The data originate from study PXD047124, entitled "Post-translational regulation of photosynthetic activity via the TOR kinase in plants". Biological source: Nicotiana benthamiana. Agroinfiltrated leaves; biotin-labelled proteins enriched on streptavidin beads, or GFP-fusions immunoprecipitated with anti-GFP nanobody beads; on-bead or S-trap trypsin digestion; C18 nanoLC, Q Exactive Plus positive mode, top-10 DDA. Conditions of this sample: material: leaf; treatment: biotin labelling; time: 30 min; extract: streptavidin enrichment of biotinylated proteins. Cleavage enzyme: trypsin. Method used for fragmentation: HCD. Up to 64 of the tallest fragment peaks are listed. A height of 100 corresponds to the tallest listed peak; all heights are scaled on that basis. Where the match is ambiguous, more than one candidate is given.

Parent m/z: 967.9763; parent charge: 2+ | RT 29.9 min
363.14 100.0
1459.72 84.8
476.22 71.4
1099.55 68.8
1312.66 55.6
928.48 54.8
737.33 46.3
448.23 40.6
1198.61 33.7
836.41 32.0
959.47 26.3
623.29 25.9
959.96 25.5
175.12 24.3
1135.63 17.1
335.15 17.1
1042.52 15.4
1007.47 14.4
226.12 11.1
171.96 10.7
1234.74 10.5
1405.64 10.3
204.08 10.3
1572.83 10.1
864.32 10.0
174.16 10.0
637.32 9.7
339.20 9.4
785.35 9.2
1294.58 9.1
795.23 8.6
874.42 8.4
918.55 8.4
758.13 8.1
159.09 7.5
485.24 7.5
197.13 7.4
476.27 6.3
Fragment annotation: y1 175.12, y8 928.48, y9 1042.52, y10 1099.55, y11 1198.61, y12 1312.66, y13 1459.72, b4 363.14, b5 476.22, b6 623.29, b7 737.33, b8 836.41, b10 1007.47, a4 335.15, a5 448.23
Candidate: AN[Ammonia-loss]GHIFNVGNPNNEVTVR
Confidence in the match: speculative
Lower-ranked matches: none
Observed mass: 1933.938 Da